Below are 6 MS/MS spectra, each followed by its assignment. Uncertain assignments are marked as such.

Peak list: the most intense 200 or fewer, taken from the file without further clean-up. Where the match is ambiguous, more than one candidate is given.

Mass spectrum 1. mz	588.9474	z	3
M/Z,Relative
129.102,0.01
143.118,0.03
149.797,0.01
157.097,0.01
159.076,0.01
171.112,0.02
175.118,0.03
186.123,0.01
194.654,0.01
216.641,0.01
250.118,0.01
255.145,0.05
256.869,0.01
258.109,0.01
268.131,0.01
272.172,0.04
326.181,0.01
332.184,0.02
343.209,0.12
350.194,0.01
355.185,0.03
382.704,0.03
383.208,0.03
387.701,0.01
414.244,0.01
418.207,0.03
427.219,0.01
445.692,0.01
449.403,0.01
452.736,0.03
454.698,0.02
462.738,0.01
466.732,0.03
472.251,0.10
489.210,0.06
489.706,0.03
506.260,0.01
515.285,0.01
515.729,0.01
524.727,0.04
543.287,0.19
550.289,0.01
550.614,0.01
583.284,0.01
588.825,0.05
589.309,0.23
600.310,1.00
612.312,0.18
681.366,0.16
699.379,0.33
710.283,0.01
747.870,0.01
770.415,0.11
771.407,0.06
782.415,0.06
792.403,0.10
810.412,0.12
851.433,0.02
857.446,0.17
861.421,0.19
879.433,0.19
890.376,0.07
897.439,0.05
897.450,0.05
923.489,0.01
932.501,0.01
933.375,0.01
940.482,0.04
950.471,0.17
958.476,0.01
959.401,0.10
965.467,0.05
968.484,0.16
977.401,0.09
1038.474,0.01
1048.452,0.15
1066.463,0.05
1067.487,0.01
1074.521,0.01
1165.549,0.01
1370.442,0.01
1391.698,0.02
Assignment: RIGSES[+79.9663]PTSAVGAEAPR (very strong)
Mods: phosphorylation on S6; Mass error: +0.0 ppm; Bond coverage: 11 of 16
Peak identities:
600.310: y6
699.379: y7
543.287: b5
612.312: b6-H3PO4
857.446: y9
968.484: b10-H3PO4
681.366: y7-H2O
1048.452: b10-H2O
810.412: b8-H3PO4
343.209: y3
770.415: y8
472.251: y4
977.401: b9-H2O
890.376: b8-H2O
489.210: b9-H2O^2
255.145: y2-NH3
1066.463: b10
897.439: b9-H3PO4
272.172: y2
940.482: y10-H2O
524.727: b10-H2O^2
175.118: y1
355.185: b7-H3PO4^2
143.118: IG-CO internal
171.112: IG internal
454.698: b8^2
326.181: y3-NH3
350.194: y7^2
159.076: SA internal
129.102: VG-CO internal
445.692: b8-H2O^2
710.283: b6
414.244: b4
157.097: VG internal
258.109: GAE internal

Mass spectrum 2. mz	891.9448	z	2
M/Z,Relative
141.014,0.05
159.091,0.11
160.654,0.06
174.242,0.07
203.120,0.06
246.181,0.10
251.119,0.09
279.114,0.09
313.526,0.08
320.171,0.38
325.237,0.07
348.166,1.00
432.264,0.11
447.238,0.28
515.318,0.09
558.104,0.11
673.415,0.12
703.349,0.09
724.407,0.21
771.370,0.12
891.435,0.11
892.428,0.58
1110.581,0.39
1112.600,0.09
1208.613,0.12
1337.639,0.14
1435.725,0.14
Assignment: LN[-17.0265]HVQQDYELQWVK (moderate)
Peak identities:
348.166: b3
320.171: a3
447.238: b4
1435.725: y11
673.415: y5
1208.613: y9
432.264: y3
159.091: W immonium
246.181: y2
703.349: b6

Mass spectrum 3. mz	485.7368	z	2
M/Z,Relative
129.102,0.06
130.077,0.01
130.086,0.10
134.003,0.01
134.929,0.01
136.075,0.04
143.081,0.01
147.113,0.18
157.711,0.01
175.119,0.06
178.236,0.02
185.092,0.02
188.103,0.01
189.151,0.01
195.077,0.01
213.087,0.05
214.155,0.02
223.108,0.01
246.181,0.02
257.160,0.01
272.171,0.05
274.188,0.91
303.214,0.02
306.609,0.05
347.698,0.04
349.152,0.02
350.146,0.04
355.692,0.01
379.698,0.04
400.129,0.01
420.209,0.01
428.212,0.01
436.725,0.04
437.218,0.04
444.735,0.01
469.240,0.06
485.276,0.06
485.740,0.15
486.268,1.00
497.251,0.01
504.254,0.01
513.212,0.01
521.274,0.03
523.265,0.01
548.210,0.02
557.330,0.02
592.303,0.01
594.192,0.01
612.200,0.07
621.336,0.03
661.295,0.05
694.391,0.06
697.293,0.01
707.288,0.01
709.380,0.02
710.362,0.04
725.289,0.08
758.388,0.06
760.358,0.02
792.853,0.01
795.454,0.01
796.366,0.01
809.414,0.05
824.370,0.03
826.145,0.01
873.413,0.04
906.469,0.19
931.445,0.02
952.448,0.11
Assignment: PDHM[+15.9949]DLVK (very strong)
Mods: oxidation on M4; Mass error: +0.1 ppm; Bond coverage: 6 of 7
Peak identities:
147.113: y1
485.740: precursor^2
130.086: y1-NH3
725.289: b6
612.200: b5
129.102: y1-H2O
758.388: y6
694.391: y6-CH4SO
661.295: b6-CH4SO
306.609: b5^2
809.414: y7-CH4SO
213.087: b2
379.698: y6^2
350.146: b3
873.413: y7
437.218: y7^2
347.698: y6-CH4SO^2
824.370: b7
621.336: y5
246.181: y2
548.210: b5-CH4SO
557.330: y5-CH4SO
185.092: a2
513.212: HM[+15.9949]DL internal
707.288: b6-H2O
594.192: b5-H2O
400.129: DHM[+15.9949] internal
796.366: a7
195.077: b2-H2O
428.212: y7-H2O^2

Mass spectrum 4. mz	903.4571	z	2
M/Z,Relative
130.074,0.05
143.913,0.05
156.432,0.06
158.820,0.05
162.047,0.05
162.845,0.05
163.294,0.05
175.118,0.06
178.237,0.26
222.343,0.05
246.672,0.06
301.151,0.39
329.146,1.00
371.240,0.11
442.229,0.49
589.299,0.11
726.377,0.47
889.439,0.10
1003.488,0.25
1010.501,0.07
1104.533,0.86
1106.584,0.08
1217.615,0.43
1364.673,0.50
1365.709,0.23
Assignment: [+43.0058]-GDLLFLTNYPEEPVR (strong)
Mods: carbamylation on the N-terminus; Mass error: +0.0 ppm; Bond coverage: 9 of 14
Peak identities:
329.146: b3
1104.533: y9
1364.673: y11
442.229: b4
726.377: y6
1217.615: y10
301.151: a3
1003.488: y8
371.240: y3
589.299: b5
889.439: y7
175.118: y1

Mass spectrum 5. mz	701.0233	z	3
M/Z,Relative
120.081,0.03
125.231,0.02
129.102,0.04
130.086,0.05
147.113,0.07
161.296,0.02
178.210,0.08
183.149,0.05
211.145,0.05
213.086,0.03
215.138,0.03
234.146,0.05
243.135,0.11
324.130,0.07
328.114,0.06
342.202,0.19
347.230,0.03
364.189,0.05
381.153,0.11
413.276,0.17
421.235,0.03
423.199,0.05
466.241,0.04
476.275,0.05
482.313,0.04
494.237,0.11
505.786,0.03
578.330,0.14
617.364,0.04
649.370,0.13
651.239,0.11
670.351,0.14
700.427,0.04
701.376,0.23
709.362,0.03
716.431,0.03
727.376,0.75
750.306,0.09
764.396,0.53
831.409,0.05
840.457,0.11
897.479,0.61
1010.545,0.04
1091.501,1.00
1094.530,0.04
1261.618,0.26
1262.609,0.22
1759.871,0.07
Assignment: [+27.9949]-TLVVHADPDDLGIGGHELSK (strong)
Mods: formylation on the N-terminus; Mass error: -0.3 ppm; Bond coverage: 14 of 19
Peak identities:
1091.501: b10
727.376: y7
897.479: y9
764.396: b7
1261.618: b12
342.202: b3
578.330: b5
670.351: y6
649.370: b6
840.457: y8
381.153: GGHE internal
243.135: b2
1759.871: y17
147.113: y1
324.130: HAD internal
328.114: DPD internal
364.189: y7^2
130.086: y1-NH3
476.275: y4
234.146: y2
423.199: VHAD internal
129.102: y1-H2O
709.362: y7-H2O
213.086: DP internal
215.138: a2
347.230: y3
505.786: y10^2

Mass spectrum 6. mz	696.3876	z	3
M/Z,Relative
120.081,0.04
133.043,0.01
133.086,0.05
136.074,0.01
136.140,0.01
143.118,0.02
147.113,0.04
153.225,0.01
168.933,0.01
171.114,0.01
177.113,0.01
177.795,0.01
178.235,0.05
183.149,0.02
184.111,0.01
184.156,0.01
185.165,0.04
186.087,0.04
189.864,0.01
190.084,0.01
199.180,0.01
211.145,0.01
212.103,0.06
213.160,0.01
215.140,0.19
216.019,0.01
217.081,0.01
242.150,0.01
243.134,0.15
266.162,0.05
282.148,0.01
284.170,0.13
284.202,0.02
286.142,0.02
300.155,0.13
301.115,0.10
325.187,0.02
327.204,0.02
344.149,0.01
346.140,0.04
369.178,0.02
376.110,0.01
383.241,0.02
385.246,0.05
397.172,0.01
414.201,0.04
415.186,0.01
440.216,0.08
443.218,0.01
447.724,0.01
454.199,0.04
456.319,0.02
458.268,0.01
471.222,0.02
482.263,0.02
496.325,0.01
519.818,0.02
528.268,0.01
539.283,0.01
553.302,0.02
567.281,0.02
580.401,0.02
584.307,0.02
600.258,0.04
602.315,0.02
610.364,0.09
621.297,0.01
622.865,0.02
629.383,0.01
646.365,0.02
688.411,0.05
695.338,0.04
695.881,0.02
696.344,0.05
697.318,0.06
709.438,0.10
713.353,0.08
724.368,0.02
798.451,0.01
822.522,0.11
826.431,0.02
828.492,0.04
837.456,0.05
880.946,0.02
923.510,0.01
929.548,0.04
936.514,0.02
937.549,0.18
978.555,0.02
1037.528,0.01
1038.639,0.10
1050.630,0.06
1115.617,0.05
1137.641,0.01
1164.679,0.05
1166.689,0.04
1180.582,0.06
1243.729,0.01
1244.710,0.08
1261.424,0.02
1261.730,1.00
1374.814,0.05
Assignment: IEGLN[+0.9840]GQLPNLDLVNLVHK (very strong)
Mods: deamidation on N5; Mass error: -0.6 ppm; Bond coverage: 15 of 18
Peak identities:
1261.730: y11
215.140: a2
937.549: y8
243.134: b2
300.155: b3
284.170: y2
822.522: y7
709.438: y6
301.115: N[+0.9840]GQ internal
610.364: y5
440.216: PNLD internal
713.353: b7
1244.710: y11-NH3
1050.630: y9
212.103: PN internal
266.162: y2-H2O
1374.814: y12
1164.679: y10
414.201: LN[+0.9840]GQ internal
186.087: GQ internal
185.165: LV-CO internal
147.113: y1
325.187: LPN internal
553.302: PNLDL internal
327.204: LVN internal
143.118: GL-CO internal
383.241: y3
567.281: b6-H2O
826.431: b8
286.142: GLN[+0.9840] internal
183.149: LP-CO internal
282.148: b3-H2O
213.160: LV internal
528.268: b5
496.325: y4
211.145: LP internal
1243.729: y11-H2O
1037.528: b10
415.186: EGLN[+0.9840] internal
242.150: QL internal
171.114: GL internal

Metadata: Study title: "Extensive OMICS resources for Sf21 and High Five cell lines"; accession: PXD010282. The study covers Spodoptera frugiperda and Trichoplusia ni. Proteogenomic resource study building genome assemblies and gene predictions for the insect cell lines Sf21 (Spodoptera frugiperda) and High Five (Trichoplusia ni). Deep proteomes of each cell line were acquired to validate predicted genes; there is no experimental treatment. Enzymatic digestion was performed using trypsin. Fragments with a clear isotope pattern were recalculated as singly charged ions.